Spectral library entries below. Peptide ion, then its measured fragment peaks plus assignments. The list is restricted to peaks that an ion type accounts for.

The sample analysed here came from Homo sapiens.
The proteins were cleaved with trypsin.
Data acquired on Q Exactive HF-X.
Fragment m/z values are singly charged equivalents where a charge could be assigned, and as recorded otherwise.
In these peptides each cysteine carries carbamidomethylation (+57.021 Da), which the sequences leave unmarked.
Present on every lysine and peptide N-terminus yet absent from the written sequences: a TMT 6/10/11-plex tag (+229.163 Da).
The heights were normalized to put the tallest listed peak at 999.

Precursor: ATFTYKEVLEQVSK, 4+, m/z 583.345
101.071 51 imm Q
102.055 85 imm E
120.081 59 imm F
136.076 185 imm Y
215.140 30 internal LE-CO
230.171 340 whole tag
240.099 43 internal EQ-H2O
243.135 41 internal LE
258.110 18 internal EQ
273.213 27 a1
301.208 51 b1
376.277 202 y1
402.256 66 b2
463.309 713 y2
487.309 57 internal KE
521.330 57 a3
549.325 90 b3
562.378 195 y3
622.378 33 a4
632.362 72 b4-H2O
650.373 26 b4
672.427 35 y4-H2O
673.410 49 y4-NH3
690.437 50 y4
819.481 25 y5
1142.699 60 a6
1152.685 73 b6-H2O
1170.695 292 b6
1271.745 180 a7
1281.730 24 b7-H2O
1299.739 999 b7
1370.813 182 a8
1398.808 417 b8
1483.897 39 a9
1511.893 173 b9
1612.944 35 a10
1640.936 149 b10
1740.998 24 a11
1768.993 46 b11
Confidence: 99%

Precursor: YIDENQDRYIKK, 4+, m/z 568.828
101.071 34 imm Q
102.055 31 imm E
136.076 137 imm Y
230.171 999 whole tag
365.240 40 a1
376.277 120 y1
393.234 98 b1
506.319 55 b2
621.346 189 b3
733.536 68 y2
750.387 59 b4
846.619 71 y3
1009.683 91 y4
1148.758 52 y5-NH3
1165.784 107 y5
1263.785 41 y6-NH3
1522.914 87 y8
1651.958 116 y9
1766.986 69 y10
Confidence: 99%

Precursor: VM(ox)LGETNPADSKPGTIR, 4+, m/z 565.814
102.055 95 imm E
175.119 364 y1
230.171 975 whole tag
288.204 97 y2
301.245 126 a1
329.240 269 b1
412.277 109 b2-CH4SO
476.275 520 b2
561.365 79 a3
582.383 99 b4-CH4SO
589.360 151 b3
646.382 228 b4
711.427 109 b5-CH4SO
775.426 126 b5
987.617 563 y7
1084.642 195 y8-H2O
1102.645 322 y8
1173.682 272 y9
1270.735 999 y10
Confidence: 99%

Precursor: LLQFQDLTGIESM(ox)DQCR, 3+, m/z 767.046
101.071 191 imm Q
102.055 101 imm E
104.053 100 imm M
120.081 804 imm F
133.043 64 imm C(cam)
158.093 65 y1-NH3
175.119 261 y1
230.171 999 whole tag
315.260 106 a1
335.150 81 y2
343.255 286 b1
391.162 112 internal FQD
456.340 380 b2
463.209 278 y3
556.404 61 a3
578.237 81 y4
584.399 781 b3
731.468 242 b4
748.307 191 y6-CH4SO
812.306 78 y6
859.527 102 b5
877.350 202 y7-CH4SO
941.348 74 y7
974.554 511 b6
1047.456 198 y9-CH4SO
1148.504 120 y10-CH4SO
Confidence: 99%